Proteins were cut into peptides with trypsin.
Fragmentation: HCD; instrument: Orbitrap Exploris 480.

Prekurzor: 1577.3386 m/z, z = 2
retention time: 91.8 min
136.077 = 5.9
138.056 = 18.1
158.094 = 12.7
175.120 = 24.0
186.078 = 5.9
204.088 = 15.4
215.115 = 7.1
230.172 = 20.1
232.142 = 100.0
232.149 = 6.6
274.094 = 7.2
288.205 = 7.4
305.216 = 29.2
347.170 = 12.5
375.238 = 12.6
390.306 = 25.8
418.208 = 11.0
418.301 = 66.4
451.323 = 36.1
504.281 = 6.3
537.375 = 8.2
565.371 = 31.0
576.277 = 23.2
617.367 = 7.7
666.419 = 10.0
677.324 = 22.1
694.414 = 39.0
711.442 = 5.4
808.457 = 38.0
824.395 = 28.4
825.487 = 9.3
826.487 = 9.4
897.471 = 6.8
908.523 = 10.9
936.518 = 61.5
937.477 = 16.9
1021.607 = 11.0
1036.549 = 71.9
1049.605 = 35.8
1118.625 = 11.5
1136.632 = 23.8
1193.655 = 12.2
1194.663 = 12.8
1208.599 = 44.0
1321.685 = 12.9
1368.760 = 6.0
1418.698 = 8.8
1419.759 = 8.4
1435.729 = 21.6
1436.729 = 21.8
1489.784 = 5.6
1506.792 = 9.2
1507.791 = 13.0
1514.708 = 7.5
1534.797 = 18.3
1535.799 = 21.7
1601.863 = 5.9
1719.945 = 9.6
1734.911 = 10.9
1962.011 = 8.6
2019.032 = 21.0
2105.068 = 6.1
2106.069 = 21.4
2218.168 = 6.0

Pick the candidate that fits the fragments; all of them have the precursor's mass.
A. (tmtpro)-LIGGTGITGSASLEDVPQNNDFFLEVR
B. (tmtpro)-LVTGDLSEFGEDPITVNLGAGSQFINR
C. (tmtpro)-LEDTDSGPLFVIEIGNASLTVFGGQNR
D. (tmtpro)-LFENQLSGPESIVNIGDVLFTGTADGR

(tmtpro)-LFENQLSGPESIVNIGDVLFTGTADGR, choice D. Tally of matched b and y ions: 2 for A, 3 for B, 2 for C and 26 for D.

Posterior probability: 99%
Assignments:
y1-NH3	158.094
y1	175.120
y2-NH3	215.115
y2	232.142
tag ion	305.216
y3	347.170
a1	390.306
y4	418.208
b1	418.301
a2	537.375
b2	565.371
y6	576.277
a3	666.419
y7	677.324
b3	694.414
b4	808.457
y8	824.395
a5	908.523
b5	936.518
y9	937.477
a6	1021.607
y10	1036.549
b6	1049.605
b7-H2O	1118.625
b7	1136.632
b8	1193.655
b8 iso1	1194.663
y12	1208.599
y13	1321.685
y14-NH3	1418.698
b10	1419.759
y14	1435.729
y14 iso1	1436.729
b11	1506.792
b11 iso1	1507.791
y15	1534.797
y15 iso1	1535.799
b12-H2O	1601.863
y17	1734.911
y21	2105.068
y22	2218.168